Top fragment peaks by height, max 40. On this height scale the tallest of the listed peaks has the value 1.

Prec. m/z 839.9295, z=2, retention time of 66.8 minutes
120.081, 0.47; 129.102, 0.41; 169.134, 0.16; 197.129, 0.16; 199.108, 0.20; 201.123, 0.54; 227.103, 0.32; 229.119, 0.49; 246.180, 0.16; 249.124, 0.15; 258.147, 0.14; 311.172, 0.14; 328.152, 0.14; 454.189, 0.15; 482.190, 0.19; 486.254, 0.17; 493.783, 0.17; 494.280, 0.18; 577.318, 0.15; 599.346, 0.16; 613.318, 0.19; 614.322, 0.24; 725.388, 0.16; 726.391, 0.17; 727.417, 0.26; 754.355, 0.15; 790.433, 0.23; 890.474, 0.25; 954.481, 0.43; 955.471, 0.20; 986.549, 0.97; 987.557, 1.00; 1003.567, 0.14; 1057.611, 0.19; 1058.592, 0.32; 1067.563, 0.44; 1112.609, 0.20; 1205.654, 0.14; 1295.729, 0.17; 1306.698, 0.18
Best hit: PETGNIISLFQAM(+15.99)NK
Match probability: 0.80
Labelled peaks:
- 120.081: Imm-F
- 129.102: y1-H2O+
- 199.108: a2+
- 227.103: b2+
- 328.152: b3+
- 482.190: b5-NH3+
- 725.388: b7+
- 754.355: y6+
- 890.474: y8-CH4SO+
- 954.481: y8+
- 1003.567: y9-CH4SO+
- 1067.563: y9+

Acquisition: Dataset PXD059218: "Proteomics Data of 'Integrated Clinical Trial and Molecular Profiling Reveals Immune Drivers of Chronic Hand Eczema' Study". Biological source: Homo sapiens. The sample: material: skin. Proteins were digested with trypsin. Recorded with HCD fragmentation (instrument: Orbitrap Exploris 480).